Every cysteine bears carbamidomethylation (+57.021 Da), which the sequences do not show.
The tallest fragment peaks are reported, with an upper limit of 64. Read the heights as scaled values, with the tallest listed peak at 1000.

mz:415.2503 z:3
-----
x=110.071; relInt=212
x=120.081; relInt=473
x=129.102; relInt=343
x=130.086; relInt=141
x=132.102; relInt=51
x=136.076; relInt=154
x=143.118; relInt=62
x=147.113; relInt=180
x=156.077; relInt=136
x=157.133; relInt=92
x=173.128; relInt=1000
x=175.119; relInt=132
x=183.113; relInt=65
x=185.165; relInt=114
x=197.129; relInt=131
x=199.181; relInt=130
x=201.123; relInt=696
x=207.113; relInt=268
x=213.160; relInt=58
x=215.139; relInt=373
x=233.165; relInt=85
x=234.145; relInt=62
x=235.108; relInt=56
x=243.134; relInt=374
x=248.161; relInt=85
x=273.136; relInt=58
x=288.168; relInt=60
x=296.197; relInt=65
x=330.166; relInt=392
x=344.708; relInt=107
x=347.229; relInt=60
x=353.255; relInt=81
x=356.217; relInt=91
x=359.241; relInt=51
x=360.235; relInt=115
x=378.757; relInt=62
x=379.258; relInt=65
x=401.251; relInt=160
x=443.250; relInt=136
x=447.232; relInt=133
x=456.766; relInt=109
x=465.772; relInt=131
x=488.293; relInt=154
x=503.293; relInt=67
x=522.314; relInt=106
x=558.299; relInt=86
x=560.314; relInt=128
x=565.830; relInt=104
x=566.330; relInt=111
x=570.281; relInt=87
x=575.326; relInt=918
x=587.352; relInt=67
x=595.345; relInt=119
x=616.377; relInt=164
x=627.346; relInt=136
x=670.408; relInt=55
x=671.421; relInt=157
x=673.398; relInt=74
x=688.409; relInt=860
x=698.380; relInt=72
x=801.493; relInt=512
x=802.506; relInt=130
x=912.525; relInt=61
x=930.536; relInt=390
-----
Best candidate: ISLEILSQGRK (prob. 75%); else ISLELLSQGRK (prob. 20%)
Peak identities (first sequence): 147.113: y1+, 360.235: y3+, 488.293: y4+, 575.326: y5+, 288.168: y5++, 688.409: y6+, 344.708: y6++, 801.493: y7+, 401.251: y7++, 930.536: y8+, 465.772: y8++, 522.314: y9++, 565.830: y10++, 201.123: b2+, 443.250: b4+, 129.102: y1-H2O+, 130.086: y1-NH3+, 558.299: y5-NH3+, 912.525: y8-H2O+, 456.766: y8-H2O++, 183.113: b2-H2O+, 296.197: b3-H2O+, 173.128: a2+, 215.139: int(LE-CO), 243.134: int(LE), 330.166: int(SLE), 356.217: int(LEI), 566.330: y10++ isotope

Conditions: Protein cleavage by trypsin. Run on Orbitrap Exploris 480, fragmented with HCD.